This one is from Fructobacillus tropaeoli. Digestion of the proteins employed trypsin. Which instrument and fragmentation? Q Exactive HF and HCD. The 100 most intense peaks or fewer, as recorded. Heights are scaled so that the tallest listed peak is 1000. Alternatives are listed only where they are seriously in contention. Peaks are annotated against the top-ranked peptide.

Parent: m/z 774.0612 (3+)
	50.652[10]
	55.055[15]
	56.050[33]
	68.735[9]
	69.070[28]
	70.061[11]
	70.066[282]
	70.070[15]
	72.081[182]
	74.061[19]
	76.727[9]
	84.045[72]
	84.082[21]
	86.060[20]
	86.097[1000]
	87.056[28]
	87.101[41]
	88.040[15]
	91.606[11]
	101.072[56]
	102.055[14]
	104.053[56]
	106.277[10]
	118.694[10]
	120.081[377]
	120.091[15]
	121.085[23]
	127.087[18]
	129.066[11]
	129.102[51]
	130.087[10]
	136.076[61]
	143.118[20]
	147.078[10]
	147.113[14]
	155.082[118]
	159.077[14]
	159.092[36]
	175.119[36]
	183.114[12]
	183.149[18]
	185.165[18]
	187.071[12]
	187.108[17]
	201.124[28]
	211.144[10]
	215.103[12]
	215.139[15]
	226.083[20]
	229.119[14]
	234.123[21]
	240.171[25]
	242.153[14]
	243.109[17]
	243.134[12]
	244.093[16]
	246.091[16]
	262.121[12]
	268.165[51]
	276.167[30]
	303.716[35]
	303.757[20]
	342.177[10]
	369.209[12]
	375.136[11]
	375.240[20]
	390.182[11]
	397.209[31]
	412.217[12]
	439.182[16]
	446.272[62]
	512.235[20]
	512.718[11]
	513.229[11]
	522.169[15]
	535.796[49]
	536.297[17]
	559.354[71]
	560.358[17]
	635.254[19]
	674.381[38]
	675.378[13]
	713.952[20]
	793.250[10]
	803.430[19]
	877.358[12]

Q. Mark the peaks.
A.
- P immonium, 70.066
- V immonium, 72.081
- T immonium, 74.061
- E-H2O immonium, 84.045
- L/I immonium, 86.097
- N immonium, 87.056
- L/I immonium M+1, 87.101
- D immonium, 88.040
- Q immonium, 101.072
- E immonium, 102.055
- M immonium, 104.053
- F immonium, 120.081
- F immonium M+1, 121.085
- int. PG-CO, 127.087
- int. PG, 155.082
- y(1), 175.119
- int. VT-H2O, 183.114
- int. LP-CO, 183.149
- int. VT, 201.124
- int. LP, 211.144
- int. LE-CO, 215.139
- int. NE-H2O, 226.083
- int. DL, 229.119
- int. NF-CO, 234.123
- int. QN, 243.109
- int. LE, 243.134
- int. NE, 244.093
- b(2), 246.091
- int. NF, 262.121
- int. LPG, 268.165
- y(2), 276.167
- b(3), 375.136
- y(3), 375.240
- int. PGLE, 397.209
- y(4), 446.272
- int. PGLED, 512.235
- b(4), 522.169
- y(10)^2, 535.796
- y(10)^2 M+1, 536.297
- y(5), 559.354
- y(5) M+1, 560.358
- b(5), 635.254
- y(6), 674.381
- y(7), 803.430
- b(7), 877.358

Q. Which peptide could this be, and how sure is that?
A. MNEM[+15.9949]LQNFILPGLEDLAVTR
Confidence in the match: confident